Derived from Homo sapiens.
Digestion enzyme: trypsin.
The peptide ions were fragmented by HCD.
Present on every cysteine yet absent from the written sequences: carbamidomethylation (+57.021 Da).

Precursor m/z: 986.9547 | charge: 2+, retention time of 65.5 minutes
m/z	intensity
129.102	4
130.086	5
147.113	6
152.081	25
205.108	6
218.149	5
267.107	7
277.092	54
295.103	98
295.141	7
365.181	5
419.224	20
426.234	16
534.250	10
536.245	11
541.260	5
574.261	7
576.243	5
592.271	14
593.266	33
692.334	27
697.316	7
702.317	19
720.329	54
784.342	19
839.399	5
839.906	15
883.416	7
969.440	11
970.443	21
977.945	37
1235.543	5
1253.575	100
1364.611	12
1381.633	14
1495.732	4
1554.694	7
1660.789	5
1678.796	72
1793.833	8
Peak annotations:
  1253.575 y12
  295.103 b2
  1678.796 y16
  277.092 b2-H2O
  720.329 b6
  977.945 p-H2O^2
  692.334 a6
  152.081 a1
  970.443 y10
  419.224 y5
  784.342 y8
  702.317 b6-H2O
  426.234 int PSLQ
  839.906 y16^2
  592.271 b5
  1381.633 y13
  1364.611 y13-NH3
  534.250 y6
  1793.833 y17
  267.107 a2
  883.416 y9
  574.261 b5-H2O
  697.316 y7
  1554.694 b13
  147.113 y1
  218.149 y2
  130.086 y1-NH3
  1660.789 y16-H2O
  129.102 y1-H2O
Shortlist:
1. (+42.01)-HDPSLQPWSVSYDGGSAK | 0.99
Theoretical neutral mass: 1971.8963 Da | Intensity explained: 88% | Observed mass: 1971.895 Da | Residues the ladder does not order: P3-L5, P7-W8, G14-S16